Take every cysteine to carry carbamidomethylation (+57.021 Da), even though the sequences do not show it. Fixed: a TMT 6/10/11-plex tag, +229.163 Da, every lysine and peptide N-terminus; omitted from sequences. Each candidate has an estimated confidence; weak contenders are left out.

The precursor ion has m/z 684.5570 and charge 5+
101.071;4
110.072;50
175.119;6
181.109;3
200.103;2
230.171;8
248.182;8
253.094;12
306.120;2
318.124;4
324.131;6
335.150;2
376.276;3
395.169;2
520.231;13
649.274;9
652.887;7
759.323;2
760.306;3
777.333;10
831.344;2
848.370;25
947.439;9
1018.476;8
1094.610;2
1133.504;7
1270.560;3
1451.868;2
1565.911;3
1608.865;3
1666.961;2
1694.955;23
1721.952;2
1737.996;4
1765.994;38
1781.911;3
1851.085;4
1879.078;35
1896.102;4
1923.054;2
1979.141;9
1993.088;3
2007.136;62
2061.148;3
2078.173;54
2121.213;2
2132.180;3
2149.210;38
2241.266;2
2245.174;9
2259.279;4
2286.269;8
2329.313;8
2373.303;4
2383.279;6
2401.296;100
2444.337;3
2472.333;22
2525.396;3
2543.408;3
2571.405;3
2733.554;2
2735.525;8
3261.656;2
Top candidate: AKCFEKNEAIQAAHDAVAQEGQCR
Match confidence: almost certain, 99%
Modifications: only the fixed ones
Calculated mass: 3417.7490 Da
Precursor mass error: -0.1 ppm
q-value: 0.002
Source protein: Ubiquitin carboxyl-terminal hydrolase isozyme L1 (UCHL1, P09936)
Species: Homo sapiens
Peak labels: {"b15": 2401.296, "b11": 2007.136, "b12": 2078.173, "immonium H": 110.072, "b9": 1765.994, "b13": 2149.210, "b10": 1879.078, "y7": 848.370, "b8": 1694.955, "b16": 2472.333, "y4": 520.231, "int. HD": 253.094, "y6": 777.333, "y5": 649.274, "y8": 947.439, "a11": 1979.141, "y9": 1018.476, "b14": 2286.269, "tag ion": 230.171, "y10": 1133.504, "b15-H2O": 2383.279, "y1": 175.119, "int. AHD": 324.131, "immonium Q": 101.071, "a10": 1851.085, "a9": 1737.996, "a15": 2373.303, "y2-NH3": 318.124, "a17": 2543.408, "y6-NH3": 760.306, "a16": 2444.337, "b12-NH3": 2061.148, "b17": 2571.405, "b13-NH3": 2132.180, "b7": 1565.911, "y11": 1270.560, "a8": 1666.961, "b6": 1451.868, "int. QA": 200.103, "int. AAHD": 395.169, "b5": 1094.610, "a13": 2121.213, "y6-H2O": 759.323, "y7-NH3": 831.344, "y2": 335.150}

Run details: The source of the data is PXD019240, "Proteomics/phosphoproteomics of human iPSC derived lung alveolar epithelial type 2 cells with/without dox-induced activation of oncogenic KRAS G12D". Source species: Homo sapiens. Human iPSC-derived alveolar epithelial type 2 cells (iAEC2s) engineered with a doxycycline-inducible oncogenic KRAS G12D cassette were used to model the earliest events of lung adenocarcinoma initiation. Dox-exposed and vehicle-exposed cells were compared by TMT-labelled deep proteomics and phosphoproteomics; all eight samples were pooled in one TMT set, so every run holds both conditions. Experimental condition: strain: iPSC line with NKX2-1 GFP and SFTPC tdTomato reporters; material: iPSC-derived alveolar epithelial type 2 cells; genotype: doxycycline-inducible KRAS G12D in AAVS1; extract: whole proteome; tmt mix: doxycycline vs vehicle. Protein digestion was performed with trypsin. Instrument = Q Exactive HF-X. Where isotope peaks gave a fragment's charge, it was converted to its singly charged m/z.